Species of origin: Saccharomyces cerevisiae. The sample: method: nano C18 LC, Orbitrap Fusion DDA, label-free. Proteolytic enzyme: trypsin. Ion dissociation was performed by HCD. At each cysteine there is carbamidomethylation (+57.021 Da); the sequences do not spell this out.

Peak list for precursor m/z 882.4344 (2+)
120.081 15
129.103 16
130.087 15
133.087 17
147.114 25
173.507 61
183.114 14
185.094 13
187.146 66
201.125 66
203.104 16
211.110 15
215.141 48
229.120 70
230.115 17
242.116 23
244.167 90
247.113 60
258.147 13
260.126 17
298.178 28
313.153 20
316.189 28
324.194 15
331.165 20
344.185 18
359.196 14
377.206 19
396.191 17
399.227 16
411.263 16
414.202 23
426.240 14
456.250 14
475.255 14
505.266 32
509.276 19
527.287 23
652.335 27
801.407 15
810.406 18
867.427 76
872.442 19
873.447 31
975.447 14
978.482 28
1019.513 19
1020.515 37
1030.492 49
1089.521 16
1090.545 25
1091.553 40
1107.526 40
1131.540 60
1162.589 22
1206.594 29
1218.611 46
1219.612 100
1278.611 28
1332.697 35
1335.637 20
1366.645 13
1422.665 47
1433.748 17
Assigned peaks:
ion	m/z
y1+ +K	147.114
y3+ +TE	377.206
y5+ +GA	505.266
y6+ +F	652.335
y8+ +SA	810.406
y9+ +G	867.427
y10+ +Y	1030.492
y11+ +T	1131.540
y12+ +F	1278.611
y14+ +GS	1422.665
b2+ +EV	229.120
b4+ +IG	399.227
y1-H2O+	129.103
y1-NH3+	130.087
y2-H2O+	258.147
y3-H2O+	359.196
b2-H2O+	211.110
b3-H2O+	324.194
a2+	201.125
int. GAT	230.115
imm. F	120.081
Proposed sequence: EVIGSFTYGSAFGATEK - firm, 99%
Modifications: none
Theoretical neutral mass: 1762.8414 Da
Error: +7.3 ppm
Backbone bonds with an ion: 12 of 16
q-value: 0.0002
Species: Saccharomyces cerevisiae
Observed mass: 1762.854 Da
Order not shown by the fragments: E1-V2, S10-A11, G13-A14, T15-E16